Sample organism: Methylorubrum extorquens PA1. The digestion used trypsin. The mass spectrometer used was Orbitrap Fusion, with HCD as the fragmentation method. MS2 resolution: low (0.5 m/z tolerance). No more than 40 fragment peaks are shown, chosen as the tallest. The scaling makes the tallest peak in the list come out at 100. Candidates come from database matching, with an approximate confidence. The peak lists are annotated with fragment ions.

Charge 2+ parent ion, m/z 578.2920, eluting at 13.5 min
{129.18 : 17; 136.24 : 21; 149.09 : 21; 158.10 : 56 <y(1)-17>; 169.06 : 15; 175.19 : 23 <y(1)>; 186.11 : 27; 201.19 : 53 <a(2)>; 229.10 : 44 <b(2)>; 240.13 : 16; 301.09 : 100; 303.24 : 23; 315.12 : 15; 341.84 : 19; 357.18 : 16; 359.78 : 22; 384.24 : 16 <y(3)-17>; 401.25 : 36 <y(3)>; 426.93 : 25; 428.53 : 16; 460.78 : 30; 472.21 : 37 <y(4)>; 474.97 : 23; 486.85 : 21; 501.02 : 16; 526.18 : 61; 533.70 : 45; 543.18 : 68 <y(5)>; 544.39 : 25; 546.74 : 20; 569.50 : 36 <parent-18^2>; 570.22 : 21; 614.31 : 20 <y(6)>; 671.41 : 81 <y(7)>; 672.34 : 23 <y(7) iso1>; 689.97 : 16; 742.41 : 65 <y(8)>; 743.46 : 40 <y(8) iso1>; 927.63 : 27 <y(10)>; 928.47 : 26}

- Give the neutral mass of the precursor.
  1154.569 Da, found by subtracting 1.00728 from the m/z and multiplying the difference by 2.

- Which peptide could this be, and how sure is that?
    VEGQAGAAAPER (prob. 99%)

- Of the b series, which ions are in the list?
  b2.

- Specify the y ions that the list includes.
  y1, y3, y4, y5, y6, y7, y8 and y10.